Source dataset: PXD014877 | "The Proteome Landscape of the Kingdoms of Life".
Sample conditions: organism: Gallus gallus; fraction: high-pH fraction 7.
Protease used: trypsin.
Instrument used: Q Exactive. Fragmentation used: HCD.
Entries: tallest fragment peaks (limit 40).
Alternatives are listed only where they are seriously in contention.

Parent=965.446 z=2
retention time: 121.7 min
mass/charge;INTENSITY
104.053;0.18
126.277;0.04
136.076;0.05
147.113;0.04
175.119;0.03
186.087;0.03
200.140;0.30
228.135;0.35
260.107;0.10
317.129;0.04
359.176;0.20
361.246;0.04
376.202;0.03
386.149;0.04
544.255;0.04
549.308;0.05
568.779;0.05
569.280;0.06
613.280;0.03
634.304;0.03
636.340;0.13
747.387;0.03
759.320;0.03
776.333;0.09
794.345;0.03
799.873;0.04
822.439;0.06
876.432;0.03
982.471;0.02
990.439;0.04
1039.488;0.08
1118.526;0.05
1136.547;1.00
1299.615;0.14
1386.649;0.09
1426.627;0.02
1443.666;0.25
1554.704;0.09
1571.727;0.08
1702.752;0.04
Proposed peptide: NLMQGSYPGC[+57.0215]SVSGMTLK (very high, 99%)
PTMs: carbamidomethylation on C10 | Formula: C80H132N22O27S3 | Share of listed intensity explained: 91% | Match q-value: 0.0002 | Protein match: Zinc finger MYM-type containing 4 (ZMYM4, A0A8V0YM13) | Taxon: Gallus gallus | Measured neutral mass: 1928.877 Da | Residues the ladder does not order: N1-L2, S11-V12, G14-M15, T16-L17
Interpreted peaks: 104.053 imm M, 136.076 imm Y, 147.113 y(1), 186.087 internal-QG, 200.140 a(2), 228.135 b(2), 260.107 internal-MQ, 317.129 internal-MQG, 359.176 b(3), 361.246 y(3), 544.255 b(5), 549.308 y(5), 568.779 y(11)(2+), 569.280 y(11)(2+)+i, 613.280 b(6)-H2O, 636.340 y(6), 776.333 b(7)-H2O, 794.345 b(7), 822.439 y(8), 982.471 y(9), 1039.488 y(10), 1118.526 y(11)-H2O, 1136.547 y(11), 1299.615 y(12), 1386.649 y(13), 1426.627 y(14)-NH3, 1443.666 y(14), 1554.704 y(15)-NH3, 1571.727 y(15), 1702.752 y(16)